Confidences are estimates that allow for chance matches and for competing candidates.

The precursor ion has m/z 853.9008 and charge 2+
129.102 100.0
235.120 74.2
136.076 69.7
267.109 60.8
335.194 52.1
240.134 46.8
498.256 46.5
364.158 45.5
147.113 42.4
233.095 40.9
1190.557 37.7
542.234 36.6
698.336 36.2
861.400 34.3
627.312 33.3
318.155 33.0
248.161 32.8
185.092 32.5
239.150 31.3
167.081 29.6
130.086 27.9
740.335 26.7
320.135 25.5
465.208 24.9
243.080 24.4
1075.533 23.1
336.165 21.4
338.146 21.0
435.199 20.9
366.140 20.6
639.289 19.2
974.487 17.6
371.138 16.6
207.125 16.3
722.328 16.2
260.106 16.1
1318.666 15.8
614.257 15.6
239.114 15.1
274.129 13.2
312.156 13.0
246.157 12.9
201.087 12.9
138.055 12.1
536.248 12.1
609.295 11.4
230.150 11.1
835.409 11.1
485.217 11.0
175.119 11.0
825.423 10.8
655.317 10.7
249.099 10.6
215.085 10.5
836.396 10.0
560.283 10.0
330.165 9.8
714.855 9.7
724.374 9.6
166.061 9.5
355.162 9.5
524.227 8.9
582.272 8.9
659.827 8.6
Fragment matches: 129.102: y1-H2O, 136.076: immonium Y, 335.194: y3, 498.256: y4, 147.113: y1, 233.095: a2, 1190.557: y10, 698.336: y6, 861.400: y7, 248.161: y2, 130.086: y1-NH3, 243.080: b2-H2O, 1075.533: y9, 974.487: y8, 371.138: b3-H2O, 614.257: b5-H2O, 312.156: int DTL-H2O, 230.150: y2-H2O, 330.165: int DTL, 714.855: y12-H2O 2+, 659.827: y11 2+
Proposed sequence: EMQKDTLYAEYSTK, probability 99%
Modifications: none
Intensity explained: 43%
Backbone bonds with an ion: 10 of 13
From protein: Transcription termination/antitermination protein NusA (nusA, Q73NP5)
Location: 116-129
Neutral mass: 1705.787 Da
Order not fixed by the main ion series: E1-Q3, A9-E10

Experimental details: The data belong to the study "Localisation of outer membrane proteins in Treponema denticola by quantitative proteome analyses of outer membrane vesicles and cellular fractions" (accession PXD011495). The sample was sourced from Treponema denticola ATCC 35405. The sample: strain: ATCC 35405. The digestion used trypsin. The instrument used was Q Exactive.